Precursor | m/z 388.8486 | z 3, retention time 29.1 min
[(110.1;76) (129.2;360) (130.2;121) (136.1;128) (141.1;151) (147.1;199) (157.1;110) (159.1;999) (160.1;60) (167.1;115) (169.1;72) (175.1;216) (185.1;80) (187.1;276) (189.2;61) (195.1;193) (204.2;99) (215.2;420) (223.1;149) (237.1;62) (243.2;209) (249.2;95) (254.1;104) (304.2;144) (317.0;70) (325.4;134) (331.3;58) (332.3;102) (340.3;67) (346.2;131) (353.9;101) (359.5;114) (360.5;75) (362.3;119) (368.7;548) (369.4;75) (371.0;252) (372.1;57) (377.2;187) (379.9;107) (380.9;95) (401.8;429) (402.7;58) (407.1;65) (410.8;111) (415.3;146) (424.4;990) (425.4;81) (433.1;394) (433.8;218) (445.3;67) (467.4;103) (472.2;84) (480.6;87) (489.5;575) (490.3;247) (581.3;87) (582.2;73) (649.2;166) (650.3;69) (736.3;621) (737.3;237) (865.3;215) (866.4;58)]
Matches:
* DALESC(+57.02)K(+57.02)ER | 75%
Ions assigned:
m/z 157.1: y1-H2O
m/z 159.1: a2
m/z 169.1: b2-H2O
m/z 175.1: y1
m/z 187.1: b2
m/z 215.2: b4++
m/z 304.2: y2
m/z 325.4: y4++
m/z 368.7: y5++
m/z 424.4: y6-H2O++
m/z 433.1: y6++
m/z 472.2: y3-NH3
m/z 489.5: y3 or y7++
m/z 649.2: y4
m/z 650.3: y4 M+1
m/z 736.3: y5
m/z 737.3: y5 M+1
m/z 865.3: y6
m/z 866.4: y6 M+1

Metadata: Protease: trypsin. Fragmented by HCD. MS2 resolution: low (0.5 m/z tolerance).